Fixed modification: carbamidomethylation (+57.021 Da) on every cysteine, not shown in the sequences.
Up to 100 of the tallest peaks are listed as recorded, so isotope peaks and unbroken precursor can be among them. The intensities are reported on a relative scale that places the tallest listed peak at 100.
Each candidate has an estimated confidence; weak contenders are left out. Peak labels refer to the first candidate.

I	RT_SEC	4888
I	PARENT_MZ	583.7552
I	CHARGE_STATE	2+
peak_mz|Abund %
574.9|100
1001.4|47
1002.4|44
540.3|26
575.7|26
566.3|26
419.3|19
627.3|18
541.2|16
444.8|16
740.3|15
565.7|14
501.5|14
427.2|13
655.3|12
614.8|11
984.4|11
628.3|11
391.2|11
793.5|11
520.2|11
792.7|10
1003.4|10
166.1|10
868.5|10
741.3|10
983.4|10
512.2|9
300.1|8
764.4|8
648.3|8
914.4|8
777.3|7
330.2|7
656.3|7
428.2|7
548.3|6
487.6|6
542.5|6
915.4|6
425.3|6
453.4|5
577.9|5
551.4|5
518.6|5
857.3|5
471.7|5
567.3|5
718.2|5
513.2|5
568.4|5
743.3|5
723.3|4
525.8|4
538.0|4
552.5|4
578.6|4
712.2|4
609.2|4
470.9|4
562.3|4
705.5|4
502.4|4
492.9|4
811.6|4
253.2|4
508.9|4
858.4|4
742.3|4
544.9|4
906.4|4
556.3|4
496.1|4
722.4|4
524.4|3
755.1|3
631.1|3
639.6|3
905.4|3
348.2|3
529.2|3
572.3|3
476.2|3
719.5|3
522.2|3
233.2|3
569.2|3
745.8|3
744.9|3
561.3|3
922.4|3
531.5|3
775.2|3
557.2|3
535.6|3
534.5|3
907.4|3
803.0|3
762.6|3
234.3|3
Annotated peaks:
mz,ion
166.1,y1 +F
253.2,y2 +S
425.3,y4 +DG
512.2,y5 +S
627.3,y6 +D
740.3,y7 +L
427.2,b4
540.3,b5 +L
655.3,b6 +D
857.3,b8 +SD
914.4,b9 +G
1001.4,b10 +S
609.2,y6-H2O
722.4,y7-H2O
522.2,b5-H2O
983.4,b10-H2O
574.9,parent-H2O²⁺
Rank 1: TPPMLDSDGSF
Assignment confidence: 99%
Modifications: none; Precursor error: -0.3 ppm; Matched intensity: 35%; Bonds covered: 7 of 10; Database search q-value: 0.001; Termini: one end was not made by the enzyme

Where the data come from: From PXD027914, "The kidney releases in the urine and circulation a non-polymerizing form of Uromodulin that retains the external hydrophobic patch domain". Sample from Homo sapiens. Experimental condition: method: Orbitrap Fusion Lumos, chymotrypsin digest, CID. Protein cleavage by chymotrypsin. Ion dissociation was performed by CID. Expect fragment mass errors of up to 0.5 m/z.